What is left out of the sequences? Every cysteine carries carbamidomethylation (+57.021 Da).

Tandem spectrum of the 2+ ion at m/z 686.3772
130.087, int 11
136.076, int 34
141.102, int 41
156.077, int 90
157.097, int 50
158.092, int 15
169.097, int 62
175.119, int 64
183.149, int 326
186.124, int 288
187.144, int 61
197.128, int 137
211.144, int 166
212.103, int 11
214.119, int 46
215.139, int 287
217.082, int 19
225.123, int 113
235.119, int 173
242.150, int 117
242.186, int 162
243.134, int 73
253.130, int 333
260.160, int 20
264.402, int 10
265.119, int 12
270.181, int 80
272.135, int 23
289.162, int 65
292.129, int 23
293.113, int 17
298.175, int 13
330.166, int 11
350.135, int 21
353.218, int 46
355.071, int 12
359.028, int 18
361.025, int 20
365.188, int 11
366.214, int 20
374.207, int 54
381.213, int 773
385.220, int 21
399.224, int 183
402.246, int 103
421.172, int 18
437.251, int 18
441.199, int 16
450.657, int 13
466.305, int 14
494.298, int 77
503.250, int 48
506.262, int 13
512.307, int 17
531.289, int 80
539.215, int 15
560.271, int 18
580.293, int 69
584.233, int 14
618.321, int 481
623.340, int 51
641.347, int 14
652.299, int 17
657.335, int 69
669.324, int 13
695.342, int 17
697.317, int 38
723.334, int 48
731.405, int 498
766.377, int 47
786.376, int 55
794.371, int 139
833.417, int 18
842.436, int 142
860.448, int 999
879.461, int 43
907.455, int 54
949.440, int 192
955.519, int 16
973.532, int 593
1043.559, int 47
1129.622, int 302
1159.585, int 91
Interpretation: EIK[+27.9949]IEISELNR (90%)
Mods: formylation on K3 | Elemental formula: C59H102N16O21 | Monoisotopic mass: 1370.7405 Da | Explained intensity: 61% | Bonds covered: 9 of 10 | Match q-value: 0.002 | Protein match: Keratin, type II cytoskeletal 2 epidermal (KRT2, P35908) | Organism: Homo sapiens | Observed mass: 1370.740 Da
Fragment ions: y1-NH3 158.092; y1 175.119; a2 215.139; internal-SE 217.082; b2-H2O 225.123; internal-IK[+27.9949]-CO 242.186; b2 243.134; internal-IK[+27.9949] 270.181; y2-NH3 272.135; y2 289.162; internal-EIS 330.166; b3-H2O 381.213; y3-NH3 385.220; b3 399.224; y3 402.246; b4-H2O 494.298; b4 512.307; y4 531.289; y5 618.321; b5-H2O 623.340; b5 641.347; y6 731.405; y7-H2O 842.436; y7 860.448; y8-H2O 955.519; y8 973.532; y9 1129.622

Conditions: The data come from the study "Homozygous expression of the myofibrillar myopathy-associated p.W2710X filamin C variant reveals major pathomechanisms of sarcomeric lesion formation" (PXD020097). Organism(s): Mus musculus. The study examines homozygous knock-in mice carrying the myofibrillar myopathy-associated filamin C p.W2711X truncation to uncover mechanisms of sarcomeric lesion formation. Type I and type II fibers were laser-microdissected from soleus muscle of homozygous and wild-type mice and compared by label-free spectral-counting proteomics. Experimental condition: material: soleus muscle fiber sarcoplasm, laser-microdissected; extract: tryptic digest. For digestion, trypsin was used. The mass spectrometer used for acquisition was Q Exactive.